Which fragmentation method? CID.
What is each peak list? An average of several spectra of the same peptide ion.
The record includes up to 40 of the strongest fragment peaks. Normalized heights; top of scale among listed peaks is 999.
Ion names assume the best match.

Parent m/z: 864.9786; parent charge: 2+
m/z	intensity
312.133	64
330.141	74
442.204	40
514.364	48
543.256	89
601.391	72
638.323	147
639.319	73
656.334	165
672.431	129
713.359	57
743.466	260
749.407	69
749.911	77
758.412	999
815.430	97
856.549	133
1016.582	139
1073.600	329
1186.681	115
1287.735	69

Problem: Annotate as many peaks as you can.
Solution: 312.133 (PMT-H2O internal), 330.141 (PMT internal), 442.204 (b4), 514.364 (y4), 543.256 (b5), 601.391 (y5), 638.323 (b6-H2O), 639.319 (b6-H2O isotope), 656.334 (b6), 672.431 (y6), 713.359 (b7), 743.466 (y7), 749.407 (y14-H2O++), 749.911 (y14-H2O++ isotope), 758.412 (y14++), 815.430 (y15++), 856.549 (y8), 1016.582 (y9), 1073.600 (y10), 1186.681 (y11), 1287.735 (y12)

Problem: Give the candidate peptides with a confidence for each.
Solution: VNPMTLGC(+57.02)IAASLLLR [firm]

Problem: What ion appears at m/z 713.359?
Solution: For m/z 713.359, the assignment is b7: the first 7 residues (VNPMTLG), charge 1+.